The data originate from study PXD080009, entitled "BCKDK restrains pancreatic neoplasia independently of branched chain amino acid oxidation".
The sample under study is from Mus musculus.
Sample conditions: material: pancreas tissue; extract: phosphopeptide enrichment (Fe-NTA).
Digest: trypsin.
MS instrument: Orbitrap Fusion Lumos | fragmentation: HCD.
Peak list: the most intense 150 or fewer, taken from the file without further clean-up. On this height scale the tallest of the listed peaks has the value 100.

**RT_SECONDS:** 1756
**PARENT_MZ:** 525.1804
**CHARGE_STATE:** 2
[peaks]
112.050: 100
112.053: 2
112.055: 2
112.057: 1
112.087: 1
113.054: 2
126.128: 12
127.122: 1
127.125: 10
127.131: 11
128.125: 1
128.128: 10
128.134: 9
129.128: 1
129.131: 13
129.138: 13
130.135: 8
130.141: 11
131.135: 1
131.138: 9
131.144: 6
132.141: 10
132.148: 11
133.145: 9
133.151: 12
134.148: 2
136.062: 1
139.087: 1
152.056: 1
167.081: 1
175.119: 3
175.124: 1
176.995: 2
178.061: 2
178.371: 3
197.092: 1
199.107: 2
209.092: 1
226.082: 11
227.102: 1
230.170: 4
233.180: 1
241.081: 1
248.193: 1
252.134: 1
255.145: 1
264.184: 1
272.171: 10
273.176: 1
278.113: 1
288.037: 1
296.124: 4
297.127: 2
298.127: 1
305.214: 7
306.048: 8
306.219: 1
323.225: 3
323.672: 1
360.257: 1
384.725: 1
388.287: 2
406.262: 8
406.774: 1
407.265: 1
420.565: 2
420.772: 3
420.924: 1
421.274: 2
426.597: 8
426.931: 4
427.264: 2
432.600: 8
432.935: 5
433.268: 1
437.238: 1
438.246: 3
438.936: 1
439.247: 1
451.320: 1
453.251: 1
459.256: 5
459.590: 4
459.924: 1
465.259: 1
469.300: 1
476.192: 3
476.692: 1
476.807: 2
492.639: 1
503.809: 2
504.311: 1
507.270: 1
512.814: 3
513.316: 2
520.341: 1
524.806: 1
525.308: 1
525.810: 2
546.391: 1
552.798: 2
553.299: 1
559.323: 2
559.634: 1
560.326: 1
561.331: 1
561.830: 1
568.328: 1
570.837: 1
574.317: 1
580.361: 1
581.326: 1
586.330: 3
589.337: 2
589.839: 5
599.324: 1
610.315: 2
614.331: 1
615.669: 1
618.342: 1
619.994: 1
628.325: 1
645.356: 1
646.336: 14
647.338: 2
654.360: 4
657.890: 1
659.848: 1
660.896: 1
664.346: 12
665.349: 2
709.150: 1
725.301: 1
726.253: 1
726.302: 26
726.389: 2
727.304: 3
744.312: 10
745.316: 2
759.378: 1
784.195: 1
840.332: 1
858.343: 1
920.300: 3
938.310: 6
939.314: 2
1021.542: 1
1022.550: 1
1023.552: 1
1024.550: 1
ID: (+42.01)-S(+79.97)NS(+79.97)RNNR
Probability correct: 90%
Runners-up: n/a
Precursor error: -2.5 ppm
Intensity explained: 38%
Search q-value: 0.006
Species: Mus musculus
Observed mass: 1048.346 Da
Residues the ladder does not order: S3-N6
Peak identities: 112.087 [imm R-NH3], 126.128 [reporter ion], 127.122 [reporter ion], 127.125 [reporter ion], 127.131 [reporter ion], 128.125 [reporter ion], 128.128 [reporter ion], 128.134 [reporter ion], 129.128 [reporter ion], 129.131 [reporter ion], 129.138 [reporter ion], 130.135 [reporter ion], 130.141 [reporter ion], 131.135 [reporter ion], 131.138 [reporter ion], 131.144 [reporter ion], 132.141 [reporter ion], 132.148 [reporter ion], 133.145 [reporter ion], 133.151 [reporter ion], 134.148 [reporter ion], 175.119 [y1+], 226.082 [b2-H3PO4+], 306.048 [b2-H2O+], 476.192 [precursor-H3PO4++], 476.692 [precursor-H3PO4++ iso1], 628.325 [y5-H3PO4+], 726.302 [y5+], 727.304 [y5+ iso1], 840.332 [y6+]